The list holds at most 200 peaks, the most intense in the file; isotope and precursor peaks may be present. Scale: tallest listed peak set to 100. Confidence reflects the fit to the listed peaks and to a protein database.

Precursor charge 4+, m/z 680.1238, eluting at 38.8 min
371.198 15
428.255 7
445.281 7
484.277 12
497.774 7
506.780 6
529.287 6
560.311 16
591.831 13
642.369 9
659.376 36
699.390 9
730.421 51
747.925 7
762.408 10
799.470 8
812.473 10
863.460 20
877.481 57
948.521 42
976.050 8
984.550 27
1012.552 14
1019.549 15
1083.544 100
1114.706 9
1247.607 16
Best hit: AVEAIKPGM[+15.9949]VLGLGTGSTAAFAVDQIGK
Assignment confidence: 0.90
Next best: none
Mods: oxidation on M9 | Molecular formula: C120H201N31O38S | Theoretical neutral mass: 2716.4470 Da | Precursor error: +7.0 ppm | Explained intensity: 58% | Backbone bonds with an ion: 11 of 27 | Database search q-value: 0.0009 | Neutral mass: 2716.466 Da | Residues whose order the peaks leave open: A1-A4, K6-V10, L11-G12, L13-T18, Q25-K28
Matched peaks: b4 = 371.198 | y4-NH3 = 428.255 | y4 = 445.281 | b5 = 484.277 | b10-H2O 2+ = 497.774 | b10 2+ = 506.780 | y5 = 560.311 | b12 2+ = 591.831 | y6 = 659.376 | y7 = 730.421 | y8 = 877.481 | y9 = 948.521 | b10 = 1012.552 | y10 = 1019.549 | y13-NH3 = 1247.607

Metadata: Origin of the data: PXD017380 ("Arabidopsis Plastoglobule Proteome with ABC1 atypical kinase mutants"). Organism of origin: Arabidopsis thaliana. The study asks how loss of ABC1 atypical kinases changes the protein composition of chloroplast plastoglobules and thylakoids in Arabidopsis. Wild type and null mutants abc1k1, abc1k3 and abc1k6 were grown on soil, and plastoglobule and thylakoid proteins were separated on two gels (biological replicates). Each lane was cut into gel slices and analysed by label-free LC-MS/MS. Conditions of this sample: strain: Col-0; time: 2.5 weeks growth; medium: soil, 16 hour photoperiod. The peptides result from digestion with trypsin. Recorded on Q Exactive.